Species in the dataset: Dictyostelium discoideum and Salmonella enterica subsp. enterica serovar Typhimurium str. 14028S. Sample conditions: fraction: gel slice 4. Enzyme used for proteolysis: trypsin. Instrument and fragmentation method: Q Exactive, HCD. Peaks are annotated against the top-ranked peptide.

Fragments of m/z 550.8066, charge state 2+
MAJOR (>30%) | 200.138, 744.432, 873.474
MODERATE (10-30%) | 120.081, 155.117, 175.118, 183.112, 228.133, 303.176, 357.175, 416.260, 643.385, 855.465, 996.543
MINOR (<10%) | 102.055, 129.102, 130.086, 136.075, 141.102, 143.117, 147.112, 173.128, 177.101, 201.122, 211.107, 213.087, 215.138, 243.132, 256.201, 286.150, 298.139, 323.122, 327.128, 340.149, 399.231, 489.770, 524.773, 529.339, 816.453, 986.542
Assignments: 175.118 -> y1 +R, 303.176 -> y2 +Q, 416.260 -> y3 +L, 529.339 -> y4 +L, 643.385 -> y5 +N, 744.432 -> y6 +T, 873.474 -> y7 +E, 228.133 -> b2 +NL, 357.175 -> b3 +E, 286.150 -> y2-NH3, 399.231 -> y3-NH3, 855.465 -> y7-H2O, 211.107 -> b2-NH3, 340.149 -> b3-NH3, 200.138 -> a2, 215.138 -> int LE-CO, 243.132 -> int LE, 102.055 -> immonium E
Proposed peptide: NLETNLLQR
Assignment confidence: 99%
Chemical formula: C46H81N15O16
Calculated mass: 1099.5986 Da
Matched intensity: 74%
Bond coverage: 7 of 8
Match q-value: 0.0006
Protein match: Uncharacterized protein (DDB_G0267570, Q55GP7)
Location: 402-410
Organism: Dictyostelium discoideum
Residues whose order the peaks leave open: N1-L2